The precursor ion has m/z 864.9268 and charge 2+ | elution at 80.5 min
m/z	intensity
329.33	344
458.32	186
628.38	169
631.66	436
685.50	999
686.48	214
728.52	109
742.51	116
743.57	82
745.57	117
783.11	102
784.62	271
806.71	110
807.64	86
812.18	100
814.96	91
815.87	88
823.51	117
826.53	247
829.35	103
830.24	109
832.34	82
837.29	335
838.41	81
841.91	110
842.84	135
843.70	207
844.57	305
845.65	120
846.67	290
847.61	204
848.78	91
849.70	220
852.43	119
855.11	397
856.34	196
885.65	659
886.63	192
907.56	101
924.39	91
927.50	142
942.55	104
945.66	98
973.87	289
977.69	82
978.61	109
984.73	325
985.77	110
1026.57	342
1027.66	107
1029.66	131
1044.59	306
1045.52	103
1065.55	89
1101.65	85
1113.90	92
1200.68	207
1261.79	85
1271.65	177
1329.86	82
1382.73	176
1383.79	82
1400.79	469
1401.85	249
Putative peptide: VGGE[Carbamidomethyl]ESEVTVGGLEPGR
P(correct): 40%
Other possibilities: VGGEE[Carbamidomethyl]SEVTVGGLEPGR, probability 15%; [Carbamidomethyl]-VGGEESEVTVGGLEPGR, probability 10%
Same sequence; the site is what is uncertain.
Fragment ions for the first candidate: 329.33 (y3+), 458.32 (y4+), 628.38 (y6+), 685.50 (y7+), 784.62 (y8+), 885.65 (y9+), 984.73 (y10+), 1200.68 (y12+), 1329.86 (y13+), 745.57 (b7+), 844.57 (b8+), 945.66 (b9+), 1044.59 (b10+), 1101.65 (b11+), 1271.65 (b13+), 1400.79 (b14+), 826.53 (b8-H2O+), 927.50 (b9-H2O+), 1026.57 (b10-H2O+), 1382.73 (b14-H2O+), 686.48 (y7+ M+1), 845.65 (b8+ M+1), 886.63 (y9+ M+1), 985.77 (y10+ M+1), 1027.66 (b10-H2O+ M+1), 1045.52 (b10+ M+1), 1383.79 (b14-H2O+ M+1), 1401.85 (b14+ M+1)

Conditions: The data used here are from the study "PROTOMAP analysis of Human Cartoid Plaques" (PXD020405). The material is from Homo sapiens. 100 µg protein extract separated on 10% SDS-PAGE; each lane cut into 22 bands, in-gel trypsin digestion; label-free LC-MS/MS on LTQ or LTQ Orbitrap Velos. Experimental condition: material: carotid atherosclerotic plaque tissue; clinical group: carotid atherosclerosis; method: SDS-PAGE in-gel tryptic digest, label-free LC-MS/MS; fraction: gel band 1. Proteolytic enzyme: trypsin. Fragmentation technique: CID. Expect fragment mass errors of up to 0.5 m/z.